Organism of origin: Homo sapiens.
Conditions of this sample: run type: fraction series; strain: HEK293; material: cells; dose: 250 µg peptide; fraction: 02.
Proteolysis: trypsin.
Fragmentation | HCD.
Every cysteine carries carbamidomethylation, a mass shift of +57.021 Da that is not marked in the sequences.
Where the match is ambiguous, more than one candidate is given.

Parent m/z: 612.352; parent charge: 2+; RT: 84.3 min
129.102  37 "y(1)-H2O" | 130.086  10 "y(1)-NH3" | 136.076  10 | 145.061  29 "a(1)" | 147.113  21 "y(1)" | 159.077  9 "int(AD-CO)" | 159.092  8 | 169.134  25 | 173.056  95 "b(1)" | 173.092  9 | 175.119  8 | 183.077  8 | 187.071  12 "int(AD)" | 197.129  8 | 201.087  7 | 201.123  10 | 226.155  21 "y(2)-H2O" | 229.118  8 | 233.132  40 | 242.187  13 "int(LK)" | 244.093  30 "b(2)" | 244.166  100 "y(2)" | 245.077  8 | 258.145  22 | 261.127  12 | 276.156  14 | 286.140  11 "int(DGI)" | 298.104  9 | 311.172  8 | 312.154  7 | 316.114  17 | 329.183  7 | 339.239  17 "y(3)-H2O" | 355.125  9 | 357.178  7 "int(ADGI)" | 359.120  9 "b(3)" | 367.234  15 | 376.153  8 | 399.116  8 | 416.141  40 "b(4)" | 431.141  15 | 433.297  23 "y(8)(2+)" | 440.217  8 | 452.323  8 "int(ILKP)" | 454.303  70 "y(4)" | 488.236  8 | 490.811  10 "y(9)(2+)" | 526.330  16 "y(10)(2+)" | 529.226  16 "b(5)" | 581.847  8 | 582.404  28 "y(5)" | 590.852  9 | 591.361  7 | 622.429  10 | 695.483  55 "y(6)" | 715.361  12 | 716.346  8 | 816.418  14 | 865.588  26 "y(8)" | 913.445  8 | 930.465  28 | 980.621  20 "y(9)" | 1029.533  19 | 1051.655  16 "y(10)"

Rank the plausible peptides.
[+43.0058]-EADGILKPLPK
Match probability: 0.99

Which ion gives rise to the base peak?
m/z: 244.166 | Ion: y(2) | Description: the last 2 residues (PK), charge 1+

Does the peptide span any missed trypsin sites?
Missed cleavages: none.